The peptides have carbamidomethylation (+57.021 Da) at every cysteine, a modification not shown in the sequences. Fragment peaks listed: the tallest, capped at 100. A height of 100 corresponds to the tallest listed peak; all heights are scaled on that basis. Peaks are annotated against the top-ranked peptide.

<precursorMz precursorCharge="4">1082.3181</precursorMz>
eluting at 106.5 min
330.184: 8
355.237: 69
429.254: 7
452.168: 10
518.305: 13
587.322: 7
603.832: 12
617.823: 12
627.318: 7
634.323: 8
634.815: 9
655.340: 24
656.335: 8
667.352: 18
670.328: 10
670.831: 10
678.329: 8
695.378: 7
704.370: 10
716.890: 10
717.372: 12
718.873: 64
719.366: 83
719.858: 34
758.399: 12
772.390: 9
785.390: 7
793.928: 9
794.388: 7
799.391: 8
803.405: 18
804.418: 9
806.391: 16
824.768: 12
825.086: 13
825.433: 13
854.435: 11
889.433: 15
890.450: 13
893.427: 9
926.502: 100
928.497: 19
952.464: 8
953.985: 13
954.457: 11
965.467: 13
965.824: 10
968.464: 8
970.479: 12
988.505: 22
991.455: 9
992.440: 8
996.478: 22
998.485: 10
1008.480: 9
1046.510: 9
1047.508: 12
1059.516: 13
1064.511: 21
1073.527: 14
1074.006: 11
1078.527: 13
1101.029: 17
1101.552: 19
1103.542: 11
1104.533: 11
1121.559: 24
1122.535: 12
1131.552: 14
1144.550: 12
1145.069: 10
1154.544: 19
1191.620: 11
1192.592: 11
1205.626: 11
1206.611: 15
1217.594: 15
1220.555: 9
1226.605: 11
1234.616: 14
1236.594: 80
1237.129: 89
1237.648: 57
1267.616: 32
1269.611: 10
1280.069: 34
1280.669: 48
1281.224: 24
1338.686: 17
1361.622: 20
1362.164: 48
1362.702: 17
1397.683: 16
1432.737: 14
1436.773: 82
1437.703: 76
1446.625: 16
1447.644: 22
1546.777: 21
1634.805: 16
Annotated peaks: 926.502: y8, 1267.616: y11 +PED, 634.323: y11++, 1059.516: y18++, 1131.552: y20++ +GS, 824.768: y22+++ +PL, 965.467: y26+++, 1546.777: y28++ +VV, 355.237: b3 +LIQ, 518.305: b4 +Y, 678.329: b5 +C, 806.391: b6 +Q, 893.427: b7 +S, 1064.511: b8 +K(carb), 1121.559: b9 +G, 1234.616: b10 +I, 617.823: b10++, 667.352: b11++ +V, 1432.737: b12 +V, 716.890: b12++, 1634.805: y14-H2O, 1122.535: y20-H2O++, 1046.510: b8-H2O, 1047.508: b8-NH3, 1103.542: b9-H2O, 1104.533: b9-NH3, 1217.594: b10-NH3, 758.399: b13-H2O++, 793.928: b14-H2O++, 1145.069: b21-NH3++, 1280.669: b23-NH3++
Sequence: LIQYCQSK(carb)GIVVTAYSPLGSPDRPWAKPEDPSLLEDPR (40%)
Precursor neutral mass: 4325.243 Da

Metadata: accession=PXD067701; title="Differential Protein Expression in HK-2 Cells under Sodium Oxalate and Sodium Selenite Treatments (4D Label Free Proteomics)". The material is from Homo sapiens. Proteolysis: trypsin. The spectra come from Q Exactive, and fragmentation was by HCD.